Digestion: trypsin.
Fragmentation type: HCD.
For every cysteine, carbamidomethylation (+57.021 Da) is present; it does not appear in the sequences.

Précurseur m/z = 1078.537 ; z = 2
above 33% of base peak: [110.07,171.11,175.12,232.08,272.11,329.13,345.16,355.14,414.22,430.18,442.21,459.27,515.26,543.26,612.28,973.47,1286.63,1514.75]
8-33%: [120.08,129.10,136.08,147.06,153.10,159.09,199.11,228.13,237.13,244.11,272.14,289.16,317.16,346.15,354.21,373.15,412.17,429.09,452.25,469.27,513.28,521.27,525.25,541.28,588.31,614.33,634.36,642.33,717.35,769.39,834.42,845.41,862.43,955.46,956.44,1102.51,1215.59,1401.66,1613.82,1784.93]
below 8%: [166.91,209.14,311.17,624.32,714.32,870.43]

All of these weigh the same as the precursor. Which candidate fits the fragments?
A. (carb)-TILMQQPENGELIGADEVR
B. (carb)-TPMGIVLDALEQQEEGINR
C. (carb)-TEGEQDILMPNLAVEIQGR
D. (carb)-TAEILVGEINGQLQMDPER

Answer: B, (carb)-TPMGIVLDALEQQEEGINR.

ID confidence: 0.99
Assigned peaks: 171.11 is internal GI, 175.12 is y1+, 228.13 is internal IN, 272.14 is y2-NH3+, 289.16 is y2+, 345.16 is a3+, 355.14 is b3-H2O+, 373.15 is b3+, 412.17 is b4-H2O+, 430.18 is b4+, 459.27 is y4+, 515.26 is a5+, 525.25 is b5-H2O+, 543.26 is b5+, 588.31 is y5+, 614.33 is a6+, 624.32 is b6-H2O+, 642.33 is b6+, 717.35 is y6+, 845.41 is y7+, 870.43 is b8+, 955.46 is y8-H2O+, 956.44 is y8-NH3+, 973.47 is y8+, 1102.51 is y9+, 1215.59 is y10+, 1286.63 is y11+, 1401.66 is y12+, 1514.75 is y13+, 1613.82 is y14+